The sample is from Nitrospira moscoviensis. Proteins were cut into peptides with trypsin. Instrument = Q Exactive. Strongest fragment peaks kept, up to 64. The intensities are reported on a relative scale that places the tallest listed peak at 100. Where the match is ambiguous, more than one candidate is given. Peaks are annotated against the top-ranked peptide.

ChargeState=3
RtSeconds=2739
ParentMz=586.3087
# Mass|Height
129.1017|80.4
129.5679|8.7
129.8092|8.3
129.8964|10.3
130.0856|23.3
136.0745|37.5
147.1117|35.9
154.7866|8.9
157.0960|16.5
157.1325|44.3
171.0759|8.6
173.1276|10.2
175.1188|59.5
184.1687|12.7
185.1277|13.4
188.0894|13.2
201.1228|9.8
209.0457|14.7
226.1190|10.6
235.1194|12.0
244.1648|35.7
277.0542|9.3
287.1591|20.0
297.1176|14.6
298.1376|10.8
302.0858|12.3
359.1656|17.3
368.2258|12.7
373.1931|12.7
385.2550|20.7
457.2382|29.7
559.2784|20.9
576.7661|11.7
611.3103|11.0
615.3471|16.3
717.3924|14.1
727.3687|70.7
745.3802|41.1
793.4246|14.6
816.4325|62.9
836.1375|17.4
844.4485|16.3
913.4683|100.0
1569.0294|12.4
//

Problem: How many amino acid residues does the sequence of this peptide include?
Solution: Residues: 16.

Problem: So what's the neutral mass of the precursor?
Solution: Taking the proton mass 1.00728 off the m/z and then multiplying by 3 gives 1755.904 Da.

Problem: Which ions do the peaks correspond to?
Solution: [(913.4683, "y8"), (727.3687, "b7-H2O"), (175.1188, "y1"), (745.3802, "b7"), (457.2382, "y8 2+"), (559.2784, "b5"), (385.2550, "y3"), (359.1656, "b3"), (844.4485, "b8"), (615.3471, "y5"), (368.2258, "y3-NH3"), (373.1931, "b7 2+"), (173.1276, "int. IS-CO"), (201.1228, "int. IS")]

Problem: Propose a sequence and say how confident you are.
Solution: RSDISVSVPSNTEPLR 99%